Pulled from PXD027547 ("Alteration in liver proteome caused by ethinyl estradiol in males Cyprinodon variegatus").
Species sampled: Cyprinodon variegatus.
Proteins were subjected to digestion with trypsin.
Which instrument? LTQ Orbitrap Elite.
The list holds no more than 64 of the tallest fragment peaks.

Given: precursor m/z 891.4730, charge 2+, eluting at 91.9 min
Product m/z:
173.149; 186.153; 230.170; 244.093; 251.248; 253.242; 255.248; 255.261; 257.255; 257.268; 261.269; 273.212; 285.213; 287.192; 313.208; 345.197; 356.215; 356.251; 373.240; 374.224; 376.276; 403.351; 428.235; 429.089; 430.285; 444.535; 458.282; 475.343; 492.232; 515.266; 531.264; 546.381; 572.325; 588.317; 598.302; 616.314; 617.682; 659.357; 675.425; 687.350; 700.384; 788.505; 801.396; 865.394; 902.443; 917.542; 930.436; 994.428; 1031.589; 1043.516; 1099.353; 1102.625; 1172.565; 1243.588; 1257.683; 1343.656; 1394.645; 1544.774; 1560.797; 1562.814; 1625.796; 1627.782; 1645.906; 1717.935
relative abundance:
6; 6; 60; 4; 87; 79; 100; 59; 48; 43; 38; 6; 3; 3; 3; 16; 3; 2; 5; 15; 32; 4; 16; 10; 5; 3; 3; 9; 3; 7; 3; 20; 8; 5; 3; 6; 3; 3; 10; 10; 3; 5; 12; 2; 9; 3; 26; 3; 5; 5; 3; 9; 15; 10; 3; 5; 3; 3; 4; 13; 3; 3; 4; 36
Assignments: whole tag at 230.170, y1+ at 376.276, b2-CH4SO+ at 428.235, y2+ at 475.343, b2+ at 492.232, b3-CH4SO+ at 515.266, y3+ at 546.381, b4-CH4SO+ at 616.314, y4+ at 675.425, b5-CH4SO+ at 687.350, y5+ at 788.505, b6-CH4SO+ at 801.396, b6+ at 865.394, y6+ at 917.542, b7-CH4SO+ at 930.436, b7+ at 994.428, y7+ at 1031.589, b8-CH4SO+ at 1043.516, y8+ at 1102.625, b9-CH4SO+ at 1172.565
Best hit: [+229.1629]-M[+15.9949]DSTANEIEAVK[+229.1629] (prob. 0.90)
Theoretical neutral mass: 1780.9283 Da
Explained intensity: 28%
Bonds covered: 9 of 11
Protein match: Protein disulfide-isomerase (A0A3Q2CL87)
Residues: 424-435
Taxon: Cyprinodon variegatus
Residues the ladder does not order: M1-D2, S3-T4